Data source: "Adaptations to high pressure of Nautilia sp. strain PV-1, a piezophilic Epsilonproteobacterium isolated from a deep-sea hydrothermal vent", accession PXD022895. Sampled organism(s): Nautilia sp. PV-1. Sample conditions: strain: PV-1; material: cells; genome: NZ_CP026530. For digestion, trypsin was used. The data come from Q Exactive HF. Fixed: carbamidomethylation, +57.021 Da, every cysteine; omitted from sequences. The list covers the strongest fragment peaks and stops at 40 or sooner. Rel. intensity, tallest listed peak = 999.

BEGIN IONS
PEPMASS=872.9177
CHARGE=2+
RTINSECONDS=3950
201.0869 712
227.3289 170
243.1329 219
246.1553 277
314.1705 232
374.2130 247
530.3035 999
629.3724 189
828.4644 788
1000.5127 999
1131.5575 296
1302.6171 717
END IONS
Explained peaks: 246.1553 y2 +AR; 374.2130 y3 +Q; 530.3035 y5 +GV; 629.3724 y6 +V; 828.4644 y8 +AQ; 1000.5127 y10 +GD; 1131.5575 y11 +M; 1302.6171 y13 +GN; 201.0869 b2 +AE; 314.1705 b3 +I; 243.1329 int. EI
Ranked matches: {"AEIEGNMGDAQVGVQAR": "firm"}
Chemical formula: C70H117N23O27S; Monoisotopic mass: 1743.8210 Da; Precursor mass error: -0.1 ppm; Matched intensity: 97%; Backbone bonds with an ion: 10 of 16; Protein match: Protein RecA (recA, B9L7U2); Location: 152-168; Precursor neutral mass: 1743.821 Da